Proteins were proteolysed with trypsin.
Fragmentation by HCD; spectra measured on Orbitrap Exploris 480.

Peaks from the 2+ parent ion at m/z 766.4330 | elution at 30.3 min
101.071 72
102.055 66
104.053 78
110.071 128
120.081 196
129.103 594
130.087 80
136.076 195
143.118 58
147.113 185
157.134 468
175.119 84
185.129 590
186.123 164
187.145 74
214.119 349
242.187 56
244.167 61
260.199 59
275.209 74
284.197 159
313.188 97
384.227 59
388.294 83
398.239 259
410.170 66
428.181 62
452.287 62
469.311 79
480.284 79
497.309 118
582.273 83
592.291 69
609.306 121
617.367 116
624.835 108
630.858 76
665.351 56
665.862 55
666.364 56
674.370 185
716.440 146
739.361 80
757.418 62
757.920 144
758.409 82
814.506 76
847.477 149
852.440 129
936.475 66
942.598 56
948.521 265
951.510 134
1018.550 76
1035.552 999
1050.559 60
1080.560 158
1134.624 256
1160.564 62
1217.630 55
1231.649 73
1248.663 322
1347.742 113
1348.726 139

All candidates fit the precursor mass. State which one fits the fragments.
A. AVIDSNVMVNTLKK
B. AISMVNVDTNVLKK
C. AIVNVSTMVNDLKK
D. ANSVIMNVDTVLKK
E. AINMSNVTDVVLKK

C fits best. Matched b and y fragment ions: 6 for A, 7 for B, 16 for C, 3 for D and 6 for E.

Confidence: high
Peaks accounted for:
1035.55,y9
129.10,y1-H2O
185.13,b2
157.13,a2
214.12,internal VN
1248.66,y11
948.52,y8
398.24,b4
1134.62,y10
147.11,y1
674.37,y12 2+
186.12,internal VN-CO
284.20,b3
847.48,y7
757.92,parent-NH3 2+
497.31,b5
617.37,y5
1347.74,y12
624.84,y11 2+
313.19,internal VNV
388.29,y3
130.09,y1-NH3
469.31,a5
480.28,b5-NH3
104.05,Imm-M
275.21,y2
1231.65,y11-NH3
757.42,parent-H2O 2+
242.19,internal LK
666.36,y12-NH3 2+ iso1
665.86,y12-NH3 2+